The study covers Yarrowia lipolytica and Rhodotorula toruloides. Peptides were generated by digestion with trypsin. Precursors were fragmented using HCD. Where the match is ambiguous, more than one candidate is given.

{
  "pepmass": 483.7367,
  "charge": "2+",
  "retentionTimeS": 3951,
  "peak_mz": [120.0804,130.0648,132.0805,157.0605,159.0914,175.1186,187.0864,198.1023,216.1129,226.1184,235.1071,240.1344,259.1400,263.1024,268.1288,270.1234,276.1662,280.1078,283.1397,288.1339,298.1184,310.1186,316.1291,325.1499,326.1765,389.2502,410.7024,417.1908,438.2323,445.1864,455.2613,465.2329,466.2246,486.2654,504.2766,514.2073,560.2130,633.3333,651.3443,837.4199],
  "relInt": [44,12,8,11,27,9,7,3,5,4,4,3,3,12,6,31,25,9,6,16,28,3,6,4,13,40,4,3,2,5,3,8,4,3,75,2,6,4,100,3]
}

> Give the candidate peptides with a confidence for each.
EWFDLTR [99%]

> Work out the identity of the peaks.
175.1186 -> y1 +R, 276.1662 -> y2 +T, 389.2502 -> y3 +L, 504.2766 -> y4 +D, 651.3443 -> y5 +F, 326.1765 -> y5(2+), 837.4199 -> y6 +W, 316.1291 -> b2 +EW, 259.1400 -> y2-NH3, 486.2654 -> y4-H2O, 633.3333 -> y5-H2O, 410.7024 -> y6-NH3(2+), 298.1184 -> b2-H2O, 445.1864 -> b3-H2O, 560.2130 -> b4-H2O, 288.1339 -> a2, 235.1071 -> internal-FD-CO, 263.1024 -> internal-FD, 120.0804 -> imm(F), 159.0914 -> imm(W)